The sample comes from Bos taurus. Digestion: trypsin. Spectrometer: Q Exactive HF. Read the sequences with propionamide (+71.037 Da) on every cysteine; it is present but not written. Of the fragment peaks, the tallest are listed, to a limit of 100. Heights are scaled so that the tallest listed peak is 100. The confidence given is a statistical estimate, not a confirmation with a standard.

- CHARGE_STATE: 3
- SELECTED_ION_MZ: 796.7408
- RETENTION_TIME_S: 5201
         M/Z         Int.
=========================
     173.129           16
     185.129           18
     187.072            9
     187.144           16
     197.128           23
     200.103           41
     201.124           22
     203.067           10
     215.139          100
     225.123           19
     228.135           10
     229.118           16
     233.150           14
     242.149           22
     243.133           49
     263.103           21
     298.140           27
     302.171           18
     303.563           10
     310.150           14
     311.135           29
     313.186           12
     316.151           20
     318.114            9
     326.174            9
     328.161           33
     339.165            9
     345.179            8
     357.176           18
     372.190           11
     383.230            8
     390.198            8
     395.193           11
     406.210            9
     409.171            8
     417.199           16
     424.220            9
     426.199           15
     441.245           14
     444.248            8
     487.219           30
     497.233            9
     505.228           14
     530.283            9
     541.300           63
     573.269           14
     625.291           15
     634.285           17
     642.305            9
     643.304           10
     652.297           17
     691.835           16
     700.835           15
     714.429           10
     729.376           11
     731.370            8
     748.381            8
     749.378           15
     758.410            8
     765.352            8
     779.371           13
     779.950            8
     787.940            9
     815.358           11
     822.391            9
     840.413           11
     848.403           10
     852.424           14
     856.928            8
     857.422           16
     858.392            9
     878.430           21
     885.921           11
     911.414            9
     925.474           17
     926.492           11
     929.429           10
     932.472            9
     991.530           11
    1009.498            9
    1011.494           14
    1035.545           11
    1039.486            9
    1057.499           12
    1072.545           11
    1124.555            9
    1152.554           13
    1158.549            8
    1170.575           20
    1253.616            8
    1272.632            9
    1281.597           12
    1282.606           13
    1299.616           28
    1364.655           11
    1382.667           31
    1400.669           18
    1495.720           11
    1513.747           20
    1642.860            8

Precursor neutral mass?
With 1.00728 as the proton mass, (m/z − 1.00728) × 3 = 2387.201 Da.

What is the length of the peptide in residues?
Residue count: 20.

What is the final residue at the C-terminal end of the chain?
T, that is, threonine.

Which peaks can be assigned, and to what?
y2 at 233.15, b2 at 243.13, b3 at 390.20, b4 at 505.23, b5 at 652.30, b6 at 815.36, b8 at 1057.50, b9 at 1170.58, b10 at 1299.62, b11 at 1400.67, b11(2+) at 700.84, b12 at 1513.75, b14(2+) at 856.93, y3-H2O at 302.17, y4-H2O at 417.20, y5-H2O at 530.28, y7-H2O at 729.38, y8-H2O at 857.42, y10-NH3 at 1072.55, b2-H2O at 225.12, b3-H2O at 372.19, b4-H2O at 487.22, b5-H2O at 634.29, b8-H2O at 1039.49, b9-H2O at 1152.55, b10-H2O at 1281.60, b10-NH3 at 1282.61, b11-H2O at 1382.67, b11-H2O(2+) at 691.84, b12-H2O at 1495.72, b12-H2O(2+) at 748.38, b14-NH3(2+) at 848.40, a2 at 215.14, int(LDS-H2O) at 298.14, int(IQA) at 313.19, int(LDS) at 316.15, int(QAQ) at 328.16, int(QLD) at 357.18, int(YNK) at 406.21, int(IQAQ) at 441.25

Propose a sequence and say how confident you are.
ELFDFYNKLETIQAQLDSLT - 99%

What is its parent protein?
COMM domain containing 10 (COMMD10, A4FUB5), residues 183 to 202.

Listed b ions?
b2, b3, b4, b5, b6, b8, b9, b10, b11, b12 and b14.

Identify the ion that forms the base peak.
Ion: a2. m/z: 215.139. Corresponds to the first 2 residues (EL), charge 1+, minus CO.